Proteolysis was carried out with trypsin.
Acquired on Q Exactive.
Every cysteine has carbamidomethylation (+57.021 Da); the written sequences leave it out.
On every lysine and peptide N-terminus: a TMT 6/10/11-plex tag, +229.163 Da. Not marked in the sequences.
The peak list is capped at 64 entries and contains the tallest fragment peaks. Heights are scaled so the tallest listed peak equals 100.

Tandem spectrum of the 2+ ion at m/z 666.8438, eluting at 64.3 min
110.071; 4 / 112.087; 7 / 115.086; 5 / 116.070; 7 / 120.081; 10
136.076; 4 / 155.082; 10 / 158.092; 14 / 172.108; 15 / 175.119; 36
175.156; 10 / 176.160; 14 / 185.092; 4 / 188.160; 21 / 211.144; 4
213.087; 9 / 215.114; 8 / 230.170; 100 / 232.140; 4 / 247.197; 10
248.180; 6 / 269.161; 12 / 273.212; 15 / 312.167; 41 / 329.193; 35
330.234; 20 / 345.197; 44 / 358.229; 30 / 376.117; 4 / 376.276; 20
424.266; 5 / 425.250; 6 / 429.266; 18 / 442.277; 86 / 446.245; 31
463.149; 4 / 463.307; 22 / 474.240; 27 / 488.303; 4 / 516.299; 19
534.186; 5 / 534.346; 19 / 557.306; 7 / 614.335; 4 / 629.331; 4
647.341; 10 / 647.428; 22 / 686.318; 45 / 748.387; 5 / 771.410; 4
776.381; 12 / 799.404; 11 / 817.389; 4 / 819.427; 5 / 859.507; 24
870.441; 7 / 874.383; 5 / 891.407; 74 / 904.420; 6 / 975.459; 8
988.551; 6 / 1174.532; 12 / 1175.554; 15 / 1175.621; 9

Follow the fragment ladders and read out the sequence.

Precursor neutral mass is 1331.673 Da (m/z 666.8438, charge state 2+).

y-ion series, C-terminus onward, starting at 19.018 (water plus a proton):
y1 175.119: +156.101 = R
y2 232.140: +57.021 = G
y3 329.193: +97.053 = P
y4 442.277: +113.084 = L/I
y5 557.306: +115.029 = D
y7 817.389: +260.083 = a gap (could be E + M, in either order)
y8 904.420: +87.031 = S
y9 975.459: +71.039 = A
MH+ - last y ion: 357.22 = Q with the terminal +229.16

The b ladder begins at 1.007 (a proton) and is read from the N-terminus:
b1 358.229: +357.222 = Q with the terminal +229.16
b2 429.266: +71.037 = A
b3 516.299: +87.033 = S
b4 647.341: +131.042 = M
b5 776.381: +129.040 = E
b6 891.407: +115.026 = D

QASMEDIPGR is the matched peptide, and its calculated mass is 1331.671 Da. The masses do not tell L from I, so that choice is not read from the ladders.

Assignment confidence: very high
Identified fragments: 175.119 = y(1), 232.140 = y(2), 329.193 = y(3), 442.277 = y(4), 557.306 = y(5), 817.389 = y(7), 904.420 = y(8), 975.459 = y(9), 358.229 = b(1), 429.266 = b(2), 516.299 = b(3), 647.341 = b(4), 776.381 = b(5), 891.407 = b(6), 158.092 = y(1)-NH3, 215.114 = y(2)-NH3, 312.167 = y(3)-NH3, 424.266 = y(4)-H2O, 425.250 = y(4)-NH3, 629.331 = b(4)-H2O, 874.383 = b(6)-NH3, 330.234 = a(1), 488.303 = a(3), 748.387 = a(5), 155.082 = int. PG, 211.144 = int. IP, 376.117 = int. MED, 463.149 = int. SMED, 112.087 = Imm-R-NH3, 230.170 = cleaved tag
Probably co-isolated: DEPDIASK (2+), giving 376.276 = y(1), 463.307 = y(2), 474.240 = b(2), 534.346 = y(3), 647.428 = y(4), 686.318 = b(4), 799.404 = b(5), 859.507 = y(6), 870.441 = b(6), 988.551 = y(7)